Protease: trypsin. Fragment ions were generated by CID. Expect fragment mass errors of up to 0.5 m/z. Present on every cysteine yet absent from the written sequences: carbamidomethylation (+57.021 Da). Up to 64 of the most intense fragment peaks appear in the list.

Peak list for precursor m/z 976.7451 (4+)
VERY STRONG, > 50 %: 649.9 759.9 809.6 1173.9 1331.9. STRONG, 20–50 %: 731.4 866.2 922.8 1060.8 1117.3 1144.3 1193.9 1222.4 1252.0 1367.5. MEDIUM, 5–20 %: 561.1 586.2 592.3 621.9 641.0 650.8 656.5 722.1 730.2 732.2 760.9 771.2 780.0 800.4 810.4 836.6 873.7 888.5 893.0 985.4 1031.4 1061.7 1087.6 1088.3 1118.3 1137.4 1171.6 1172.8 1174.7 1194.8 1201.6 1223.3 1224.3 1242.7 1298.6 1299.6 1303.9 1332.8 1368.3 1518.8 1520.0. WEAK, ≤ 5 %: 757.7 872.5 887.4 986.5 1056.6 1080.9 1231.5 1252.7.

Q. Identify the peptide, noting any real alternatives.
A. DPYGKPVDIWACGVILYILLVGYPPFWDEDQHK
Confidence: 99%

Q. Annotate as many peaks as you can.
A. b5 = 561.1 | b11^2 = 621.9 | y10^2 = 649.9 | y11^2 = 731.4 | y12^2 = 759.9 | y6 = 771.2 | b14^2 = 780.0 | y13^2 = 809.6 | b15^2 = 836.6 | y14^2 = 866.2 | b8 = 872.5 | y22^3 = 888.5 | b16^2 = 893.0 | y15^2 = 922.8 | b9 = 985.4 | b9 M+1 = 986.5 | b18^2 = 1031.4 | y17^2 = 1060.8 | b19^2 = 1087.6 | y18^2 = 1117.3 | b20^2 = 1144.3 | b10 = 1171.6 | y19^2 = 1173.9 | b21^2 = 1193.9 | y9 = 1201.6 | b22^2 = 1222.4 | y31^3 = 1231.5 | b11 = 1242.7 | y21^2 = 1252.0 | y10 = 1298.6 | y10 M+1 = 1299.6 | b23^2 = 1303.9 | y22^2 = 1331.9 | y23^2 = 1367.5 | y12 = 1518.8 | y12 M+1 = 1520.0

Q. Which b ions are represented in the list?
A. b5, b8, b9, b10, b11, b14, b15, b16, b18, b19, b20, b21, b22 and b23.

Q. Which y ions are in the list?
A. y6, y9, y10, y11, y12, y13, y14, y15, y17, y18, y19, y21, y22, y23 and y31.

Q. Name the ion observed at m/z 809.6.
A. m/z 809.6 corresponds to y13^2, i.e. the last 13 residues (VGYPPFWDEDQHK), charge 2+.